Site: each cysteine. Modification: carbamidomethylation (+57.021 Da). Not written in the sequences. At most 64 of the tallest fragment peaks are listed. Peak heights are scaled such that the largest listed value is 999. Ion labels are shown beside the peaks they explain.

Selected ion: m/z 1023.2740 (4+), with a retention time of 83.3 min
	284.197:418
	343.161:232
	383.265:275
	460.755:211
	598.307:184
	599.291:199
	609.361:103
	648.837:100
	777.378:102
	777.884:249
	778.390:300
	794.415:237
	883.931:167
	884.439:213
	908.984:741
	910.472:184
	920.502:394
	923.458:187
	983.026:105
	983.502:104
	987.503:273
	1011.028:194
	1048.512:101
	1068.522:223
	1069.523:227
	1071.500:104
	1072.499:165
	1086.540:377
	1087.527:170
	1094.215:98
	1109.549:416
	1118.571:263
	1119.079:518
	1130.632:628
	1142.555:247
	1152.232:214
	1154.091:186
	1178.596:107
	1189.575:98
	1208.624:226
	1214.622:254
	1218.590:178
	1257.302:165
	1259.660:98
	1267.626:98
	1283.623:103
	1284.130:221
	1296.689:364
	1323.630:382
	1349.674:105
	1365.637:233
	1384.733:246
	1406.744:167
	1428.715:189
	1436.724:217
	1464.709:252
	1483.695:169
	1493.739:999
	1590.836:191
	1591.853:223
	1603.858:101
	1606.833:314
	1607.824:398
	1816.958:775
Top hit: not identified
Observed mass: 4089.067 Da

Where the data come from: Digestion protease: trypsin. The mass spectrometer used was Q Exactive HF, with HCD as the fragmentation method.